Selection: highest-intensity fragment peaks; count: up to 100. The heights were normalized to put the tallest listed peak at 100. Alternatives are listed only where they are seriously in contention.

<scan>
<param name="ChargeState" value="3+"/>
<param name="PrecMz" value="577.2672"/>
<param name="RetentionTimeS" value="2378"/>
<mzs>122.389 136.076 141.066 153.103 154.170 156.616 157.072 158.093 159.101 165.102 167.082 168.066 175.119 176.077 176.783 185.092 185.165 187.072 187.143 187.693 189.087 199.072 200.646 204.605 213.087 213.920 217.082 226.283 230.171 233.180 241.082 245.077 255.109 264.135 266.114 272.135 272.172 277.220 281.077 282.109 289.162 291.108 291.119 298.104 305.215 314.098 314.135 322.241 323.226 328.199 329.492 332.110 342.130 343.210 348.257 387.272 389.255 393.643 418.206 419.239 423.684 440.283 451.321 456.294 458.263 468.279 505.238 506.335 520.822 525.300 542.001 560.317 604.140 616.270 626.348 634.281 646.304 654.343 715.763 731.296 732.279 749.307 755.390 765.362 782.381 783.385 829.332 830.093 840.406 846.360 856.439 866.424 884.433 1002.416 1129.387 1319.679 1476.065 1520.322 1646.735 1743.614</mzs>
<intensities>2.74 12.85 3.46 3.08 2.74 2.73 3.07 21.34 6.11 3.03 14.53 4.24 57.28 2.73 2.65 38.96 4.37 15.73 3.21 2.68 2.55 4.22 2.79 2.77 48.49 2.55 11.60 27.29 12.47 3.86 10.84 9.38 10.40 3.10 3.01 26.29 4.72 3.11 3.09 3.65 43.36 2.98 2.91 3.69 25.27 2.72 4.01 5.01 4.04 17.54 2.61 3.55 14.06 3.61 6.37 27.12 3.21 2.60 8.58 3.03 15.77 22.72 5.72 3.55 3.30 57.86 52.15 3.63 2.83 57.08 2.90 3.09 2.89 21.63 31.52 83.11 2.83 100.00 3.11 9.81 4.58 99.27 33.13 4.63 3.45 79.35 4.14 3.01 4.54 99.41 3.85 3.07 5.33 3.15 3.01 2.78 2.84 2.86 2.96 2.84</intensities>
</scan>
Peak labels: 175.119 -> y_1 | 289.162 -> y_2 | 418.206 -> y_3 | 505.238 -> y_4 | 634.281 -> y_5 | 749.307 -> y_6 | 846.360 -> y_7 | 423.684 -> y_7^2+ | 468.279 -> b_1 | 525.300 -> b_2 | 654.343 -> b_3 | 783.385 -> b_4 | 884.433 -> b_5 | 158.093 -> y_1-NH3 | 272.135 -> y_2-NH3 | 616.270 -> y_5-H2O | 731.296 -> y_6-H2O | 732.279 -> y_6-NH3 | 829.332 -> y_7-NH3 | 866.424 -> b_5-H2O | 440.283 -> a_1 | 626.348 -> a_3 | 755.390 -> a_4 | 856.439 -> a_5 | 185.092 -> internal PD-CO | 187.072 -> internal GE | 189.087 -> internal ES-CO | 199.072 -> internal ES-H2O | 213.087 -> internal PD | 217.082 -> internal ES | 245.077 -> internal DE | 314.098 -> internal DES-H2O | 314.135 -> internal TPD | 332.110 -> internal DES | 342.130 -> internal PDE | 136.076 -> imm(Y) | 305.215 -> tag ion
Call: [+304.2071]-YGEETPDESENR, probability 0.99
Molecular formula: C65[13C]7H109N17[15N]2O30
Explained intensity: 79%
Cleavages seen: 11 of 11
Protein: SPARC-like protein 1 (Sparcl1, P24054)
Protein positions: 358-369
Neutral mass: 1728.780 Da
Residues the ladder does not order: none

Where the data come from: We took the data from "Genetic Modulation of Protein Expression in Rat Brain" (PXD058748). Sample source (organism): Rattus norvegicus. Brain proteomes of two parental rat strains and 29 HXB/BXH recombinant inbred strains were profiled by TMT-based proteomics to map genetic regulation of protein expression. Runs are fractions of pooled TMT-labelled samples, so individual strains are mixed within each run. The sample: material: whole brain. Proteolytic enzyme: trypsin. Acquired on Orbitrap Fusion with HCD.